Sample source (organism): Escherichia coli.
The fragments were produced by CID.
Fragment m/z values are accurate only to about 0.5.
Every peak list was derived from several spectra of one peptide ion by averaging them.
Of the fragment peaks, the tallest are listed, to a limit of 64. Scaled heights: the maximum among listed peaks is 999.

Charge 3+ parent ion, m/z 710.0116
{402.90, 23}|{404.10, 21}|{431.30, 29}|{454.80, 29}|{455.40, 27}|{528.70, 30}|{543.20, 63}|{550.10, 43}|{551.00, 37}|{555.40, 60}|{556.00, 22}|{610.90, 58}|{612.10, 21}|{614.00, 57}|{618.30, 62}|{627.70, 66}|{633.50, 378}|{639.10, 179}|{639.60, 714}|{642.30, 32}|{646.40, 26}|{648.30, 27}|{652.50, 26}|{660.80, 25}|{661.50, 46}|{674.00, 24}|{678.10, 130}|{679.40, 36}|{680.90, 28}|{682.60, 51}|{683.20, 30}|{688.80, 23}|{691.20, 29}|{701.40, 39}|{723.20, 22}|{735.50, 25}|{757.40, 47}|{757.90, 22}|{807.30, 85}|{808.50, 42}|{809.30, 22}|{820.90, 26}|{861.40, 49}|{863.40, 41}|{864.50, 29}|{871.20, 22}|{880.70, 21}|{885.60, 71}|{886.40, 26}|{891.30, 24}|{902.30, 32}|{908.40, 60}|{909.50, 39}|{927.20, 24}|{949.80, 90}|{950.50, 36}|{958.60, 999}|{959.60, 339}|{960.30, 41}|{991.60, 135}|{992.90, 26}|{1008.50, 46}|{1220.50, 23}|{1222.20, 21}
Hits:
1. VIPGFM[Oxidation]IQGGGFTEQM[Oxidation]QQK, probability 99%
Theoretical neutral mass: 2127.0129 Da; Matched intensity: 33%; Bonds covered: 6 of 18; Protein: Peptidyl-prolyl cis-trans isomerase A (ppiA, P0AFL3); Residues whose order the peaks leave open: V1-I2, P3-Q8, G9-F12, E14-Q15, M16-Q18
Fragment ions:
y4	550.10
y6	807.30
y7	908.40
y17 2+	958.60
b8	902.30
b12	1220.50
b18 2+	991.60
y12 2+ or y5	678.10
y17-H2O 2+ or y17-NH3 2+	949.80
y7 iso1	909.50